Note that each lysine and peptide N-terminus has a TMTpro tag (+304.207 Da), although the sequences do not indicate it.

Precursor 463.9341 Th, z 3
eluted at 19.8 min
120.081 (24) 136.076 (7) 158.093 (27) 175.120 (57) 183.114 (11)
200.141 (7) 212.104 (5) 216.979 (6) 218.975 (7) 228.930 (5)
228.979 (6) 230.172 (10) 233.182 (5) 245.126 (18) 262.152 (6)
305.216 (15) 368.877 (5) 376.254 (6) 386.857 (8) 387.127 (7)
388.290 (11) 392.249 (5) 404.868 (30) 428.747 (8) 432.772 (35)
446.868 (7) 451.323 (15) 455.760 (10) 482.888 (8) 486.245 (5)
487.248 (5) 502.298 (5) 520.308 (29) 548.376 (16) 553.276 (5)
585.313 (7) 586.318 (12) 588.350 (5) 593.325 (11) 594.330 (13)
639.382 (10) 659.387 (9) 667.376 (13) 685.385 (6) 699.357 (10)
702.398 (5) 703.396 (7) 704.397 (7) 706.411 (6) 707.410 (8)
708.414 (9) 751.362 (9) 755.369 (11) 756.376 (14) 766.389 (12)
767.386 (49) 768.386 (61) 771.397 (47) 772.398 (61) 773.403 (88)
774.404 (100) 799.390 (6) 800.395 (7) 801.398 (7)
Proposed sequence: SSNLVVSHSR, 0.90
PTMs: only the fixed ones
Elemental formula: C52[13C]7H101N17[15N]2O19
Error: +7.8 ppm
Intensity explained: 15%
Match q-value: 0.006
From protein: GATOR2 complex protein WDR59 (Wdr59, Q8C0M0)
Protein's organism: Mus musculus
Measured neutral mass: 1388.780 Da
Peaks accounted for:
175.120 → y1
262.152 → y2
486.245 → y4
585.313 → y5
392.249 → b1
593.325 → b3
706.411 → b4
158.093 → y1-NH3
245.126 → y2-NH3
305.216 → tag ion

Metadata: The sample analysed here came from Mus musculus. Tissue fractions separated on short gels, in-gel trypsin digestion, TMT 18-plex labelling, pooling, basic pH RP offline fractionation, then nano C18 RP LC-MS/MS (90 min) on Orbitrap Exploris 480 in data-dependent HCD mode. The sample: run type: fraction series; material: cerebellum; fraction: 64. Protease: trypsin. MS2 spectra: HCD, acquired on Orbitrap Exploris 480.